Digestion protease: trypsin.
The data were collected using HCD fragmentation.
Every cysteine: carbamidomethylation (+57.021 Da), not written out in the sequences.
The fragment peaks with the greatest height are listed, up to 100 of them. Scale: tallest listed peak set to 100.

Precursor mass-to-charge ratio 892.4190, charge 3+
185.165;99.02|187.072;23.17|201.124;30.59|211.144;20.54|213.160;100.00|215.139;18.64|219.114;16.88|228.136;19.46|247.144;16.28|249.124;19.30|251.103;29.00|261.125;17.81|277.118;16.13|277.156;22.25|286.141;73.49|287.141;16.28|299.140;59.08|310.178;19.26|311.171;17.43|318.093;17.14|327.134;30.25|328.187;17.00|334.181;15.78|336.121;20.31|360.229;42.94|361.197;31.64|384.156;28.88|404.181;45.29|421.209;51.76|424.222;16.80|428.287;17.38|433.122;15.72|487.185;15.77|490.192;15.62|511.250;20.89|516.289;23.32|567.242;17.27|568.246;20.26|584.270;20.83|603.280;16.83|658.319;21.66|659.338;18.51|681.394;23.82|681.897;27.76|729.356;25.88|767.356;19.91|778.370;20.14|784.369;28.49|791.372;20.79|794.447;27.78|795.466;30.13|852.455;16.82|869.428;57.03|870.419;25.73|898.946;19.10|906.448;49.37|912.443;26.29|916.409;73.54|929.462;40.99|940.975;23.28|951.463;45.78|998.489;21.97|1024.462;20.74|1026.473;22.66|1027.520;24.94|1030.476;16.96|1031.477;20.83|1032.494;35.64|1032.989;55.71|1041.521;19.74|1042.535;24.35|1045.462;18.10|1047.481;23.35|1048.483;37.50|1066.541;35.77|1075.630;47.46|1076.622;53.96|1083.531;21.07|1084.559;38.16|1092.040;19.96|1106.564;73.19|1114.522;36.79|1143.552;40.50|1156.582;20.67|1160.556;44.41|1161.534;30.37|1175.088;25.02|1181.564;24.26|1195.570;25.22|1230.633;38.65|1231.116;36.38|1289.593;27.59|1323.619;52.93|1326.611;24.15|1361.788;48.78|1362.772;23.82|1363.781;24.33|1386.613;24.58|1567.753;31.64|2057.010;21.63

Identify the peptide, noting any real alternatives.
LGDYYYYGLGTEVDHSLAFSNYK
Confidence: 99%

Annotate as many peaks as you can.
286.141 b3 | 310.178 y2 | 424.222 y3 | 511.250 y4 | 658.319 y5 | 729.356 y6 | 784.369 y14²⁺ | 869.428 y16²⁺ | 912.443 y8-NH3 | 929.462 y8 | 1032.494 y18²⁺ | 1032.989 y18²⁺+i | 1066.541 y9 | 1181.564 y10 | 1195.570 y20²⁺ | 1567.753 y14